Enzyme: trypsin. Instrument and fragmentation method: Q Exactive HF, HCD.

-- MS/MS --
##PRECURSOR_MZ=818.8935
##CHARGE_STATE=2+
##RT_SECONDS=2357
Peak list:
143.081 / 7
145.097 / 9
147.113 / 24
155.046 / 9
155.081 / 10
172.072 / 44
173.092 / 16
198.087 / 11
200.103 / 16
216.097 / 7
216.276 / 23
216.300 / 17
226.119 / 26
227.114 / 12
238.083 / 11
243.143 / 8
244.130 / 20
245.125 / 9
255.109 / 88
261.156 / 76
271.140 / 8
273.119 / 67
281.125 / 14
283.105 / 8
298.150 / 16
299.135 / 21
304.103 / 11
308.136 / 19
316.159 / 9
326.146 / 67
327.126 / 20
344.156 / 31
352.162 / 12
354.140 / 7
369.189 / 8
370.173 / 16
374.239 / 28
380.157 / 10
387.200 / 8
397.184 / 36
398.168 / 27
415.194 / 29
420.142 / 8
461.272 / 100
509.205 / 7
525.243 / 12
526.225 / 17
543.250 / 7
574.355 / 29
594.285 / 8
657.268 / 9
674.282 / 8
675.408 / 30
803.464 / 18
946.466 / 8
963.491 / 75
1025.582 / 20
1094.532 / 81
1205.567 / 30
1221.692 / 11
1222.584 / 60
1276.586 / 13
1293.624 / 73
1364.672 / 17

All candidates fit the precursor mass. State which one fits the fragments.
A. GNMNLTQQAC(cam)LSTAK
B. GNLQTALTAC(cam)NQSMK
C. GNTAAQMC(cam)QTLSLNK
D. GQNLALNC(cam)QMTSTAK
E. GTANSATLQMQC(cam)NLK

C, which is GNTAAQMC(cam)QTLSLNK. b and y ion matches: 2 for A, 2 for B, 17 for C, 1 for D and 4 for E.

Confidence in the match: 99%
Fragment matches: 143.081 (internal-AA), 145.097 (internal-TA-CO), 147.113 (y1+), 155.046 (b2-NH3+), 155.081 (internal-TA-H2O), 172.072 (b2+), 173.092 (internal-TA), 198.087 (internal-NT-H2O), 200.103 (internal-AQ), 216.097 (internal-NT), 243.143 (y2-H2O+), 244.130 (y2-NH3+), 245.125 (a3+), 255.109 (b3-H2O+), 261.156 (y2+), 271.140 (internal-AAQ), 273.119 (b3+), 316.159 (a4+), 326.146 (b4-H2O+), 327.126 (b4-NH3+), 344.156 (b4+), 374.239 (y3+), 387.200 (a5+), 397.184 (b5-H2O+), 398.168 (b5-NH3+), 415.194 (b5+), 461.272 (y4+), 525.243 (b6-H2O+), 526.225 (b6-NH3+), 543.250 (b6+), 574.355 (y5+), 657.268 (b7-NH3+), 675.408 (y6+), 803.464 (y7+), 946.466 (y8-NH3+), 963.491 (y8+), 1094.532 (y9+), 1205.567 (y10-NH3+), 1222.584 (y10+), 1276.586 (y11-NH3+), 1293.624 (y11+), 1364.672 (y12+)